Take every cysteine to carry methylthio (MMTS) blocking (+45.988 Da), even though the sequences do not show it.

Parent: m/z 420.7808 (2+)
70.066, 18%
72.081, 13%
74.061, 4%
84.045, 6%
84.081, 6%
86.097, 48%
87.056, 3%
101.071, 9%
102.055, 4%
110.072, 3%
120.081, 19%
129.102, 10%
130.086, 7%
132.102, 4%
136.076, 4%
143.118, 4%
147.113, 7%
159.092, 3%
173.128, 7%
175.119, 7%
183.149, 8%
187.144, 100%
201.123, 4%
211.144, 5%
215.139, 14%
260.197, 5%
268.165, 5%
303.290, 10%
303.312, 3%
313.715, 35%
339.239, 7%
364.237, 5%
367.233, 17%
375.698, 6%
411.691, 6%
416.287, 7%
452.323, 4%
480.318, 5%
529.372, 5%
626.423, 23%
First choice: TLPLGVLK
ID confidence: 0.99
Mods: none | Molecular formula: C40H73N9O10 | Monoisotopic mass: 839.5480 Da | Intensity explained: 74% | Cleavages seen: 5 of 7 | Protein match: Lysine-specific histone demethylase 1A (Kdm1a, Q6ZQ88) | Location: 625-632 | Neutral mass: 839.547 Da | Termini: one end was not made by the enzyme | Order taken from the database: T1-L2, G5-V6
Marked peaks: a2 187.144, immonium L/I 86.097, y6^2+ 313.715, y6 626.423, immonium P 70.066, int. PLGV 367.233, b2 215.139, immonium V 72.081, y1-H2O 129.102, int. LP-CO 183.149, y4 416.287, y1 147.113, y1-NH3 130.086, immonium K-NH3 84.081, int. LP 211.144, int. PLGVL 480.318, int. PLG 268.165, y5 529.372, y2 260.197, a1 74.061

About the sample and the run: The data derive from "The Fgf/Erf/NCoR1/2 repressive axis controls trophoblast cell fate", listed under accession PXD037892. The sample originates from Mus musculus. Conditions of this sample: strain: TSGFP trophoblast stem cell line; material: trophoblast stem cells; genotype: Tbl1x-3xFlag overexpression; treatment: PD0325901; dose: 3 µM; extract: anti-FLAG co-immunoprecipitation of nuclear extract, on-bead digest; method: Q Exactive HF. Enzymatic digestion was performed using trypsin. MS2 fragmentation method: HCD.